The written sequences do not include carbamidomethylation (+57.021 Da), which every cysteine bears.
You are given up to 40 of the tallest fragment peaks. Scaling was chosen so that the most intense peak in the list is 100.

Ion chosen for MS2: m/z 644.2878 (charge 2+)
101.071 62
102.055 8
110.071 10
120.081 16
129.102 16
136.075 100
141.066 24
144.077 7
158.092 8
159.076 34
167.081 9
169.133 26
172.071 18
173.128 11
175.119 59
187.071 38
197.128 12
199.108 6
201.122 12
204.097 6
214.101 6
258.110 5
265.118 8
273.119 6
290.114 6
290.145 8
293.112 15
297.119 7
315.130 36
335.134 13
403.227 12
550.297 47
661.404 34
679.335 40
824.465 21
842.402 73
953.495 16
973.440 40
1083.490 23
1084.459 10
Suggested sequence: GEQMYEFLDR, 0.99
Monoisotopic mass: 1286.5601 Da
Precursor mass error: +0.7 ppm
Share of listed intensity explained: 71%
Neutral mass: 1286.561 Da
Marked peaks: 136.075 immonium Y | 842.402 y6 | 101.071 immonium Q | 175.119 y1 | 550.297 y4 | 679.335 y5 | 973.440 y7 | 187.071 b2 | 315.130 b3 | 159.076 a2 | 1083.490 y8-H2O | 120.081 immonium F | 293.112 YE internal | 403.227 y3 | 158.092 y1-NH3 | 102.055 immonium E | 265.118 YE-CO internal | 290.145 y2 | 297.119 b3-H2O | 273.119 y2-NH3 | 258.110 EQ internal

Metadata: The proteins had been digested by trypsin. The experiment used Q Exactive as its mass spectrometer. Where isotope peaks gave a fragment's charge, it was converted to its singly charged m/z.